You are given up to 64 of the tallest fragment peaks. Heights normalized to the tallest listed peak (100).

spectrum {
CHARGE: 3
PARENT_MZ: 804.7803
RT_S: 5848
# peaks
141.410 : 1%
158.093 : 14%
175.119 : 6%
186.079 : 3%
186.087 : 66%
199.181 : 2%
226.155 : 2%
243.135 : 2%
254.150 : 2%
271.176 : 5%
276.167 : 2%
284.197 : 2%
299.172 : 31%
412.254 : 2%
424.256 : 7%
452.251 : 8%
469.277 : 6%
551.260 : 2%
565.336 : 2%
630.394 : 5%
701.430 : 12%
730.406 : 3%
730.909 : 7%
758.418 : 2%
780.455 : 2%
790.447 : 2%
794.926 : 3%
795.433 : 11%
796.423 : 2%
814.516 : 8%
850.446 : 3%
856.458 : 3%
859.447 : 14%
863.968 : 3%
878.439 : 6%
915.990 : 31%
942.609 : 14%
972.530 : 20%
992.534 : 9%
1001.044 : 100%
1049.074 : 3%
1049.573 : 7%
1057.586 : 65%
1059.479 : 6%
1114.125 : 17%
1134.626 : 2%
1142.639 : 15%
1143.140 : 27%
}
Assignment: (cam)-AGLLGLLEEMRDDKLAQLITR
Estimated confidence: likely, 80%
Other contenders: something unlisted - unlikely, 20%
Neutral mass: 2411.319 Da
Explained peaks:
ion	m/z
a2	158.093
y1	175.119
b2	186.087
internal-LE	243.135
a3	271.176
y2	276.167
internal-GLL	284.197
b3	299.172
b4	412.254
b5	469.277
y5	630.394
y6	701.430
y12(2+)	730.406
y13(2+)	794.926
y7	814.516
y14-H2O(2+)	850.446
b15(2+)	856.458
y14(2+)	859.447
y15(2+)	915.990
y8	942.609
y16(2+)	972.530
y17-NH3(2+)	992.534
y17(2+)	1001.044
y18-NH3(2+)	1049.074
y18-NH3(2+)+i	1049.573
y18(2+)	1057.586
y19(2+)	1114.125
y20(2+)	1142.639
y20(2+)+i	1143.140

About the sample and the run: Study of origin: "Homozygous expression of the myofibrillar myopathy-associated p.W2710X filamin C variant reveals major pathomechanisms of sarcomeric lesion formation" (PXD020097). Sample source (organism): Mus musculus. Protease used: trypsin. Run on Q Exactive.